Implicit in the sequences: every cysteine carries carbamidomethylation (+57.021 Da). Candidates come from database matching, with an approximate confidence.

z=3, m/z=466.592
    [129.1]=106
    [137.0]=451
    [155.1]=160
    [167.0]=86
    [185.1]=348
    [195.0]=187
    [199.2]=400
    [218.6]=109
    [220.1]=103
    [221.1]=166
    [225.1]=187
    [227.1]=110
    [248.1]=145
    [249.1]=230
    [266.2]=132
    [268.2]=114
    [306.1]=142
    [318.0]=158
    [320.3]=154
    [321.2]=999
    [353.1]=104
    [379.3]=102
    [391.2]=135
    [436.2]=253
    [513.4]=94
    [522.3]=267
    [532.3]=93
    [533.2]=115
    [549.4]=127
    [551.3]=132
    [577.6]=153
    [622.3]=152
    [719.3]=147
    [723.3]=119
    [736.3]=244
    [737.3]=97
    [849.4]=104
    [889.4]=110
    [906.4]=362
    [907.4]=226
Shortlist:
- LLQHGINADDK[Label:13C(6)15N(2)]R[Label:13C(6)15N(4)]	high, 99%
Modified residues: a heavy SILAC label on K11 and a heavy SILAC label on R12
Calculated mass: 1396.7542 Da
Matched intensity: 61%
Taxon: Homo sapiens
Observed mass: 1396.754 Da
Peak labels:
* 185.1 = y1
* 199.2 = a2
* 218.6 = y3^2+
* 227.1 = b2
* 321.2 = y2
* 391.2 = y10^3+
* 436.2 = y3
* 513.4 = y9-H2O^2+
* 522.3 = y9^2+
* 532.3 = b5-NH3
* 533.2 = y4-H2O
* 549.4 = b5
* 551.3 = y4
* 622.3 = y5
* 719.3 = y6-NH3
* 736.3 = y6
* 737.3 = y6 isotope
* 849.4 = y7
* 889.4 = y8-NH3
* 906.4 = y8
* 907.4 = y8 isotope

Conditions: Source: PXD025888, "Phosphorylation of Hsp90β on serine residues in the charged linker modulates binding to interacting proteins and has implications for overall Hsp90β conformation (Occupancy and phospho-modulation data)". The sample was obtained from Homo sapiens. Mass spectrometer used: Orbitrap Fusion. Low-resolution MS/MS; allow 0.5 m/z on fragment masses.